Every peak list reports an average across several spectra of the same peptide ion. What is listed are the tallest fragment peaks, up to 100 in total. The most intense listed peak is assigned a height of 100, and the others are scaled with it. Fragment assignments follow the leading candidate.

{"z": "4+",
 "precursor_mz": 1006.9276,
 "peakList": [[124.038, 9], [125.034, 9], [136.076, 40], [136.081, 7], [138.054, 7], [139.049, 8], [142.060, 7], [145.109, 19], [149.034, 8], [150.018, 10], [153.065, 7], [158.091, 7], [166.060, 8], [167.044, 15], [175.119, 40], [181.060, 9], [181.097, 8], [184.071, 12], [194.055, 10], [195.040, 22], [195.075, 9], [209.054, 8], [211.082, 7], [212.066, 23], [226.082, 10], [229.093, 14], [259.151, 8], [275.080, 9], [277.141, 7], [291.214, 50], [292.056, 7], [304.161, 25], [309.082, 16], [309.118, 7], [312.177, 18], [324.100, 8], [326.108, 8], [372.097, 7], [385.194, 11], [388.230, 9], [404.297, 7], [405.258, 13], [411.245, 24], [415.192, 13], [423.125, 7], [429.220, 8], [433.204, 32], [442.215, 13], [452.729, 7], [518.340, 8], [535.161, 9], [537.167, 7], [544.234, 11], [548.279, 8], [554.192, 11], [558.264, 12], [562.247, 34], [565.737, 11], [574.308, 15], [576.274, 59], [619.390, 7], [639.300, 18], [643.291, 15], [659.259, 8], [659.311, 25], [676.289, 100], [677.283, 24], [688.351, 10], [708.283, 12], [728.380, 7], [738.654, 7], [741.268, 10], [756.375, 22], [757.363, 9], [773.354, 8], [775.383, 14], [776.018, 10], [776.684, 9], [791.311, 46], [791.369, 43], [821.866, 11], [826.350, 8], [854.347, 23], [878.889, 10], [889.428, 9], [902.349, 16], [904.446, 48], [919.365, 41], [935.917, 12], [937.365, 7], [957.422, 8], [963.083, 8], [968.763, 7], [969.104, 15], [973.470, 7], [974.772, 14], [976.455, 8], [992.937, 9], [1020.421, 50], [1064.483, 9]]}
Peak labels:
- y(1), 175.119
- y(2), 304.161
- y(3), 433.204
- y(4), 562.247
- y(5), 676.289
- y(6), 791.311
- y(7), 919.365
- y(8), 1020.421
- b(1), 259.151
- b(4), 576.274
- b(6), 791.369
- b(7), 904.446
- b(8), 1064.483
- b(13)^2+, 821.866
- b(14)^2+, 878.889
- b(15)^2+, 935.917
- b(16)^2+, 992.937
- y(1)-NH3, 158.091
- y(3)-H2O, 415.192
- y(4)-H2O, 544.234
- y(5)-NH3, 659.259
- y(7)-NH3, 902.349
- y(9)-H2O^2+, 565.737
- b(3)-H2O, 429.220
- b(4)-H2O, 558.264
- b(5)-H2O, 659.311
- b(6)-H2O, 773.354
- a(4), 548.279
- int. NN, 229.093
- int. C[Carbamidomethyl]N, 275.080
- int. YC[Carbamidomethyl], 324.100
- immonium Y, 136.076
- intact tag, 145.109
- y(5) iso1, 677.283
Candidate sequences:
#1 [iTRAQ4plex]-NTSETNLC[Carbamidomethyl]NVNNHNNNNNIYC[Carbamidomethyl]NNQTQDNEEER - near certain
Molecular formula: C153[13C]3H242N55[15N]O66S2
Monoisotopic mass: 4023.6814 Da
Share of listed intensity explained: 53%
Bond coverage: 17 of 31
Stretches of unproven order: T2-E4, T5-N6, N9-H13, N17-Q24

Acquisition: Sample organism: Plasmodium falciparum. Which fragmentation method? HCD.